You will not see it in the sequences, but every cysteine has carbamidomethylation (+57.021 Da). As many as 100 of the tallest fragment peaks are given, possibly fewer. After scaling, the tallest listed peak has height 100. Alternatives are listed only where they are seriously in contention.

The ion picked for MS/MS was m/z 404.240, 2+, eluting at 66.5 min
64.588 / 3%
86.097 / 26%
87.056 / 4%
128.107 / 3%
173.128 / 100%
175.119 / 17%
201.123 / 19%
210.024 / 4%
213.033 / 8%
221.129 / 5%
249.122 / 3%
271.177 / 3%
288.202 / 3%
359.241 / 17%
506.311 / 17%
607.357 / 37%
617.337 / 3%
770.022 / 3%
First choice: SLTFALR
Conf.: confident
Close rivals: -
Mods: none; Molecular formula: C37H62N10O10; Calculated mass: 806.4650 Da; Intensity explained: 90%; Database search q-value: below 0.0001; Neutral mass: 806.465 Da
Fragment annotation: immonium L/I = 86.097 | a2 = 173.128 | y1 = 175.119 | b2 = 201.123 | int TF-CO = 221.129 | int TF = 249.122 | y2-NH3 = 271.177 | y2 = 288.202 | y3 = 359.241 | y4 = 506.311 | y5 = 607.357

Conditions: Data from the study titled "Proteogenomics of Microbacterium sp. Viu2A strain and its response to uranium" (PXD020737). The material is from Microbacterium sp. Experimental condition: strain: Viu2A. For digestion, trypsin was used. The instrument used was Q Exactive HF.